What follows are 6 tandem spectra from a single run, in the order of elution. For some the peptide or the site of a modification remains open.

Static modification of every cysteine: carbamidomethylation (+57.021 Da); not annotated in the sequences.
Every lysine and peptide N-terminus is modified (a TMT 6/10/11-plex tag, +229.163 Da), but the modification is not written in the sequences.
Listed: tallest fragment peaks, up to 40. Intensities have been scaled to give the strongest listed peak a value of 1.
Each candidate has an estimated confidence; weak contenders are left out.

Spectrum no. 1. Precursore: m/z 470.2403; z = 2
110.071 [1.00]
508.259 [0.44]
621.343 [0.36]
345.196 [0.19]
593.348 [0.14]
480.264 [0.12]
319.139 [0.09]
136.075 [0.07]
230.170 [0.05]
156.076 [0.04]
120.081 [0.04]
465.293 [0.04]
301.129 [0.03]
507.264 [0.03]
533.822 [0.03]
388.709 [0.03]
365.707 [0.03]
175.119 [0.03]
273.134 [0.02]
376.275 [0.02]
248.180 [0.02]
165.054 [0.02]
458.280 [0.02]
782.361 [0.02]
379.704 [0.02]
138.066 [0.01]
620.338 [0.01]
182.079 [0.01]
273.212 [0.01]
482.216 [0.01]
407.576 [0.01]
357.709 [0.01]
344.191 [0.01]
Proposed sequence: unassigned

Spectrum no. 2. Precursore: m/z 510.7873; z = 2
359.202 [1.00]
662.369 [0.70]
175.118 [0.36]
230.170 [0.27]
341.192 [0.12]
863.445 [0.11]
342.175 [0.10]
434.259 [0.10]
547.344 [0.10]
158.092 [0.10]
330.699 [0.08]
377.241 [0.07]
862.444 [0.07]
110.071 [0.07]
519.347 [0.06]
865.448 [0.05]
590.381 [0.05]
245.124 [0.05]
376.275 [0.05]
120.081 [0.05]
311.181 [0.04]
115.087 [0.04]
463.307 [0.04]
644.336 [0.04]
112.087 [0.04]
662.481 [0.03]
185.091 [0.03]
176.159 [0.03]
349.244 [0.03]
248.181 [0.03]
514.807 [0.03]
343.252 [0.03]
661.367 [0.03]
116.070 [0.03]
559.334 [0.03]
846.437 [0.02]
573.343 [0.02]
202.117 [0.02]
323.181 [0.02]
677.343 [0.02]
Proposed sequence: FGIDPSR
Probability: 50%
Close rivals: anything else, probability 50%
What each peak is: 359.202 (y(3)), 662.369 (b(4)), 175.118 (y(1)), 230.170 (whole tag), 341.192 (y(3)-H2O), 342.175 (y(3)-NH3), 434.259 (b(2)), 547.344 (b(3)), 158.092 (y(1)-NH3), 377.241 (b(1)), 519.347 (a(3)), 245.124 (y(2)-NH3), 120.081 (imm F), 644.336 (y(6)), 112.087 (imm R-NH3), 185.091 (internal-PS), 349.244 (a(1))

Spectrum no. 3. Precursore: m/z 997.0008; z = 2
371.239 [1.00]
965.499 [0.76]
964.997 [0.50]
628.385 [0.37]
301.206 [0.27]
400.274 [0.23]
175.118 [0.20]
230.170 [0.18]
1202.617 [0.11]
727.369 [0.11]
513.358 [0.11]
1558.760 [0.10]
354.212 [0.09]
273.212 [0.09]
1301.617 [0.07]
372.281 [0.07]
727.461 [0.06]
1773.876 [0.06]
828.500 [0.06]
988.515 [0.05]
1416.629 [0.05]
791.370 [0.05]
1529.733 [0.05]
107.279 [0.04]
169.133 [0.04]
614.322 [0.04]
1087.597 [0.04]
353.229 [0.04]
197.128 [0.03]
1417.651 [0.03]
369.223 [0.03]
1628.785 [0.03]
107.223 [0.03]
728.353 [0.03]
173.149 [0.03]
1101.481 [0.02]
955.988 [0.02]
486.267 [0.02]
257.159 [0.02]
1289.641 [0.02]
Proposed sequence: AVLDVTCVDSM[+15.9949]ADPVR
Probability: 99%
Order not shown by the fragments: V5-T6, C7-V8, S10-A12, P14-V15
What each peak is: 371.239 (y(3)), 965.499 (parent-CH4SO 2+ iso1), 964.997 (parent-CH4SO 2+), 628.385 (b(4)), 301.206 (b(1)), 400.274 (b(2)), 175.118 (y(1)), 230.170 (whole tag), 1202.617 (b(9)), 727.369 (y(7)-CH4SO), 513.358 (b(3)), 1558.760 (b(13)-CH4SO), 354.212 (y(3)-NH3), 273.212 (a(1)), 1301.617 (y(12)-CH4SO), 372.281 (a(2)), 828.500 (b(6)), 1416.629 (y(13)-CH4SO), 791.370 (y(7)), 169.133 (internal-PV-CO), 1087.597 (b(8)), 353.229 (y(3)-H2O), 197.128 (internal-PV), 1628.785 (y(15)-CH4SO), 486.267 (y(4)), 257.159 (y(2)-NH3)

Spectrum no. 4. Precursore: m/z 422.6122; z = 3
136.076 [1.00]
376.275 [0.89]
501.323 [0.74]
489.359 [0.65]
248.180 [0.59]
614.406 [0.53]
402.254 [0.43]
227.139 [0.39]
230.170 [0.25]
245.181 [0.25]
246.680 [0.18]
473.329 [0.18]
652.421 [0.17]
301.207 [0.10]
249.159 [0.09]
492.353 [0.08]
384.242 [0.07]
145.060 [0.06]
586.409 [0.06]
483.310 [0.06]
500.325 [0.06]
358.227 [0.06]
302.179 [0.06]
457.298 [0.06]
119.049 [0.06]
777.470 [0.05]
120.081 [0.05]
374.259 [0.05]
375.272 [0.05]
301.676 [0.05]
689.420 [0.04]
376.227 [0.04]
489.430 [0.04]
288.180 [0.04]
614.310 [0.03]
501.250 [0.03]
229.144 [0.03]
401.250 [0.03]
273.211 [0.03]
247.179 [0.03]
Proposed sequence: SAILYLK
Probability: 45%
Close rivals: anything else, probability 55%
What each peak is: 136.076 (imm Y), 376.275 (y(1)), 501.323 (b(3)), 489.359 (y(2)), 614.406 (b(4)), 230.170 (whole tag), 245.181 (y(2) 2+), 473.329 (a(3)), 652.421 (y(3)), 586.409 (a(4)), 483.310 (b(3)-H2O), 777.470 (b(5))

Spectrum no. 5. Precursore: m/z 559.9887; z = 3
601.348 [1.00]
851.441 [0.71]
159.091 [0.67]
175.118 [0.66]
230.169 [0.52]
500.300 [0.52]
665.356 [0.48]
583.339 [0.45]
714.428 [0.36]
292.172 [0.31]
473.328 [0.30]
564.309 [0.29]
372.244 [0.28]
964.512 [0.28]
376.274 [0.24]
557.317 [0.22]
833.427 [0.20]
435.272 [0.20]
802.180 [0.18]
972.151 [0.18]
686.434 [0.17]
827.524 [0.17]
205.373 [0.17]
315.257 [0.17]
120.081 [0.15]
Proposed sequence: AAQTLLWTELFR
Probability: 99%
Species: Gallus gallus; Order not shown by the fragments: A1-A2, L10-F11
What each peak is: 601.348 (b(4)), 851.441 (y(6)), 159.091 (imm W), 175.118 (y(1)), 230.169 (whole tag), 500.300 (b(3)), 665.356 (y(5)), 583.339 (b(4)-H2O), 714.428 (b(5)), 564.309 (y(4)), 372.244 (b(2)), 964.512 (y(7)), 833.427 (y(6)-H2O), 435.272 (y(3)), 686.434 (a(5)), 827.524 (b(6)), 120.081 (imm F)

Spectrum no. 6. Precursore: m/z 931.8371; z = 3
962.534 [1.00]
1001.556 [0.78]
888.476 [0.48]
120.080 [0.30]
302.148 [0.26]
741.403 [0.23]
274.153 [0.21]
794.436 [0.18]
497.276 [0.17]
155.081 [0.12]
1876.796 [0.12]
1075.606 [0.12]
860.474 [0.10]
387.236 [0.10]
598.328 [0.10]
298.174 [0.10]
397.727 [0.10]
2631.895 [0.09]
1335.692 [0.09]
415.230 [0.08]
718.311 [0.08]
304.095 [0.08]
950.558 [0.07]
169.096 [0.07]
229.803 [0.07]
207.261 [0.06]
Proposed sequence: unknown

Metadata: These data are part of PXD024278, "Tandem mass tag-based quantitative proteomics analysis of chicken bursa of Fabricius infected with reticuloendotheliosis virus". Sampled organism(s): Gallus gallus. Experimental condition: strain: specific-pathogen-free chicken; material: bursa of Fabricius; fraction: 5. Enzymatic digestion was performed using trypsin. Acquisition details: instrument Q Exactive Plus, fragmentation HCD.